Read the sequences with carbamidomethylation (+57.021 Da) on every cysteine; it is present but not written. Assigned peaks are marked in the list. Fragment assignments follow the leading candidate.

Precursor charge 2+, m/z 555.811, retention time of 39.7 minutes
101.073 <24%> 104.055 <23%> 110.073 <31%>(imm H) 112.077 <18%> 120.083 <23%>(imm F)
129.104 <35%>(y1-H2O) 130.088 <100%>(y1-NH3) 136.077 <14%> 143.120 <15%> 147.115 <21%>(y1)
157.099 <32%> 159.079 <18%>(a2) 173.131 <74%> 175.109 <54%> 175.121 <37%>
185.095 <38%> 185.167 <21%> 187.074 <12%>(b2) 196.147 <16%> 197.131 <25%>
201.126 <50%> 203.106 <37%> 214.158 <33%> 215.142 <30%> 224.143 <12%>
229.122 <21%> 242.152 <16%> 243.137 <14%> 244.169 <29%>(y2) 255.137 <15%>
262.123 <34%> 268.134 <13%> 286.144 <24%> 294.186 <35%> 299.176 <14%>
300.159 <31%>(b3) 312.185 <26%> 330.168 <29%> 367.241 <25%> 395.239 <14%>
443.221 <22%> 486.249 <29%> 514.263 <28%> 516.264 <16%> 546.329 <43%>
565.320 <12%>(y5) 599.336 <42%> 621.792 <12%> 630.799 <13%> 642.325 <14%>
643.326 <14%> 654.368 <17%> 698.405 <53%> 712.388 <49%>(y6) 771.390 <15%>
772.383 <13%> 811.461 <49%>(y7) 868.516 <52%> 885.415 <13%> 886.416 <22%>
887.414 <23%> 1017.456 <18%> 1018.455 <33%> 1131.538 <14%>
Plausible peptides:
* N(deam)AIVFSPHPK (prob. 98%)
Modifications: deamidation on N1
Calculated mass: 1109.5869 Da
Bond coverage: 6 of 9
Source protein: Acetaldehyde dehydrogenase (BTBSAS_20015, A0A1D2LUF8)
Position in protein: 134-143
Organism: Brochothrix thermosphacta
Precursor neutral mass: 1109.607 Da

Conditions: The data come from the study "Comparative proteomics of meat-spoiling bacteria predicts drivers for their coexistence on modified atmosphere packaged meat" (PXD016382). Recorded for this sample: material: bacterial cells; medium: meat simulation medium; time: exponential growth phase. Proteolysis was carried out with trypsin. The measurements used Q Exactive HF-X as the mass spectrometer and HCD for fragmentation.